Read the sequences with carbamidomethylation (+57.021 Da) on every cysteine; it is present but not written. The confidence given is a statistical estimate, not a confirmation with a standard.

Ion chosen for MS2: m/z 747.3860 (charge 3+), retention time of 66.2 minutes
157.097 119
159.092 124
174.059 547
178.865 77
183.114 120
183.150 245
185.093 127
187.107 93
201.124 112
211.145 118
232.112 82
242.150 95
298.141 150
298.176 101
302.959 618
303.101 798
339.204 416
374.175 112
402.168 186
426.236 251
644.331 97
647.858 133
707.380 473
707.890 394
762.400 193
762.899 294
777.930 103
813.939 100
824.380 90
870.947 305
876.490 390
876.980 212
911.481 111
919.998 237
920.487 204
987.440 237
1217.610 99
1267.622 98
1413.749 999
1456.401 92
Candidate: (ac)-MEVSPLQPVNENMQVNKIK, probability 0.90
Modified residues: acetylation on the N-terminus; Molecular formula: C96H162N26O31S2; Calculated mass: 2239.1341 Da; Error: +0.9 ppm; Matched intensity: 63%; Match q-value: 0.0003
Peak annotations: int. SP-CO = 157.097, b1 = 174.059, int. PL-CO = 183.150, int. SP = 185.093, int. VS = 187.107, int. PL = 211.145, int. LQ = 242.150, int. SPL = 298.176, b2 = 303.101, int. PLQ = 339.204, a3 = 374.175, b3 = 402.168, int. SPLQ = 426.236, y12^2+ = 707.380, y13-H2O^2+ = 762.400, y13-NH3^2+ = 762.899, y15^2+ = 876.490, y16-NH3^2+ = 911.481, y16^2+ = 919.998, y12 = 1413.749

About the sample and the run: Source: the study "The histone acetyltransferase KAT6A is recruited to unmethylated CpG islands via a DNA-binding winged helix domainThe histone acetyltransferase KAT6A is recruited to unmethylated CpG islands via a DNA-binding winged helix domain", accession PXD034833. The sample comes from Homo sapiens. Recorded for this sample: strain: HEK293; material: cells; extract: FLAG immunoprecipitation. Proteolysis was carried out with trypsin. Recorded with HCD fragmentation (instrument: Q Exactive HF).